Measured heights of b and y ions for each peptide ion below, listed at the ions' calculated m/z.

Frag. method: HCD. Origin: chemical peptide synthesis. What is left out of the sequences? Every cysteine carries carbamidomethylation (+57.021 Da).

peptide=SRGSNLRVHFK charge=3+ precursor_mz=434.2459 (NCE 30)
    147.113  32 = y1
    244.140  2 = b2
    294.181  15 = y2
    386.215  12 = b7^2
    431.240  2 = y3
    435.749  8 = b8^2
    502.237  5 = b5
    504.278  100 = b9^2
    529.299  6 = y9^2
    530.309  3 = y4
    577.812  31 = b10^2
    615.321  1 = b6
    870.490  1 = b8

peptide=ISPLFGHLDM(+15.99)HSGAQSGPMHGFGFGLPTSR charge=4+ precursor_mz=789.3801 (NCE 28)
    175.119  15 = y1
    201.123  47 = b2
    298.176  9 = b3
    411.260  7 = b4
    460.251  26 = y4
    588.301  16 = y11^2
    630.357  18 = y6
    676.327  7 = b12^2
    702.348  10 = y13^2
    706.328  11 = b20^3
    774.358  24 = b22^3
    774.375  24 = y15^2
    777.425  14 = y7
    793.365  9 = b23^3
    834.447  29 = y8
    838.404  16 = y16^2
    847.390  14 = y24^3
    866.397  41 = y25^3
    902.433  37 = y18^2
    915.420  53 = y26^3
    945.949  25 = y19^2
    953.115  12 = y27^3
    980.520  23 = b9
    981.515  18 = y9
    985.466  100 = y28^3
    1014.476  16 = y29^3
    1014.479  16 = y20^2
    1038.537  34 = y10

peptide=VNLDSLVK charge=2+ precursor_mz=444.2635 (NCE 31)
    147.113  86 = y1
    214.119  38 = b2
    246.181  69 = y2
    446.297  28 = y4
    561.324  33 = y5
    642.346  12 = b6
    674.408  65 = y6
    788.451  100 = y7

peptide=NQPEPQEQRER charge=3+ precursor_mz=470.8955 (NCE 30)
    175.119  5 = y1
    243.109  7 = b2
    294.664  1 = y4^2
    471.741  39 = y7^2
    536.263  6 = y8^2
    584.789  100 = y9^2
    942.475  2 = y7